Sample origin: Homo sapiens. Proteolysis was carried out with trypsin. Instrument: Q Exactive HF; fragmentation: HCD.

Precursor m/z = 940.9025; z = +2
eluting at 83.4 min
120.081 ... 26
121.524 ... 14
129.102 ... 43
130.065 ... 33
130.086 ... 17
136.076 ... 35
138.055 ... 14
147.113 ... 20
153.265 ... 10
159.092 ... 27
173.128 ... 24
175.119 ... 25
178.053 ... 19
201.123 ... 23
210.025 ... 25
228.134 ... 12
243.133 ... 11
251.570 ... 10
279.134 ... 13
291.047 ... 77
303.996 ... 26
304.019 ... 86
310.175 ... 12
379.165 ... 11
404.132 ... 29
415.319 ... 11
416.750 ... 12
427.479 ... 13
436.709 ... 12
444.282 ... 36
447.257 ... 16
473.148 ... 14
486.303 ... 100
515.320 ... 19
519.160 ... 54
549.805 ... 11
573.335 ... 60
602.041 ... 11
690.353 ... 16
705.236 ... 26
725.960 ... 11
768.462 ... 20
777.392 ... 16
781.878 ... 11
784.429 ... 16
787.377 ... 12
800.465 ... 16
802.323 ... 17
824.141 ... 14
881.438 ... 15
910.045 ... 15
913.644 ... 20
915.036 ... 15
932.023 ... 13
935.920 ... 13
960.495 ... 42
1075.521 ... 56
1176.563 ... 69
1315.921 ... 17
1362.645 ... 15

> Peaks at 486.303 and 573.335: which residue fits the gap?
The observed gap, 87.032, agrees with the residue mass of serine (S), 87.032.

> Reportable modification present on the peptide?
Yes. Present: cyclised carbamidomethylation on C1, oxidation on M2 and carbamidomethylation on C8.

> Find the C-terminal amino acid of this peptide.
That is arginine (R).

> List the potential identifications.
C[Pyro-carbamidomethyl]M[Oxidation]LDWTDC[Carbamidomethyl]NLSPTLR
Estimated confidence: probable
Runners-up: nothing close

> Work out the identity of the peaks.
159.092 -> immonium W; 173.128 -> internal LS-CO; 175.119 -> y1; 201.123 -> internal LS; 228.134 -> internal NL; 291.047 -> b2; 404.132 -> b3; 486.303 -> y4; 519.160 -> b4; 573.335 -> y5; 705.236 -> b5; 787.377 -> y13-NH3++; 800.465 -> y7; 960.495 -> y8; 1075.521 -> y9; 1176.563 -> y10; 1362.645 -> y11

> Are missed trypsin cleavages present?
None.